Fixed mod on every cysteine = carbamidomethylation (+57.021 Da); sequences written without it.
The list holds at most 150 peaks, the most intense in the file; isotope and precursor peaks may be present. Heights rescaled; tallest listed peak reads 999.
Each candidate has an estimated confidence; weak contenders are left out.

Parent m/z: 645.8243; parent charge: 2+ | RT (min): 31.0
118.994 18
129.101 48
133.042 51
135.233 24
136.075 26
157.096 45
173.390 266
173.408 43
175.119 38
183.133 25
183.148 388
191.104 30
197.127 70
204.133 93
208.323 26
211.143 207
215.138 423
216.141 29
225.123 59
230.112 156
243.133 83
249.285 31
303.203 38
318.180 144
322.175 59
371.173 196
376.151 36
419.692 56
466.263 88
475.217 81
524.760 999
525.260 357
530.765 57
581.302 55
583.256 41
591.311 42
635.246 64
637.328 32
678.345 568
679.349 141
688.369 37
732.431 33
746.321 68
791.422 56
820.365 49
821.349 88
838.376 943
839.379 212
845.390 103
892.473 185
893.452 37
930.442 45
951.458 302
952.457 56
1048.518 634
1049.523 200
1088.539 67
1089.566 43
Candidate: ELPICPDYVGK
Confidence: 99%
Molecular formula: C58H91N13O18S
Precursor error: +1.1 ppm
Explained intensity: 79%
Bond coverage: 7 of 10
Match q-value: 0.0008
Protein match: Bifunctional protein PyrR (pyrR, A0A0D8FSU6)
Neutral mass: 1289.634 Da
Annotated peaks: 129.101 y1-18, 133.042 C(cam) immonium, 136.075 Y immonium, 157.096 int VG, 183.148 int LP-28, 204.133 y2, 211.143 int LP, 215.138 a2, 216.141 a2 13C, 225.123 b2-18, 243.133 b2, 303.203 y3, 322.175 b3-18, 371.173 int PIC, 376.151 int PDY, 419.692 y7^2+, 466.263 y4, 475.217 int PDYV, 524.760 y9^2+, 525.260 y9^2+ 13C, 583.256 int PICPD, 678.345 y6, 679.349 y6 13C, 746.321 int PICPDY, 820.365 y7-18, 821.349 y7-17, 838.376 y7, 839.379 y7 13C, 951.458 y8, 952.457 y8 13C, 1048.518 y9, 1049.523 y9 13C

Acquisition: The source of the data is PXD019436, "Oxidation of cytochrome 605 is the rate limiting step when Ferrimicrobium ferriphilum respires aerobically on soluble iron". Derived from Ferrimicrobium acidiphilum DSM 19497. Experimental condition: run type: fraction series; strain: DSM 19497; material: cells; fraction: basic reverse phase fraction 07. Protease: trypsin. Instrument: Orbitrap Fusion; fragmentation: HCD.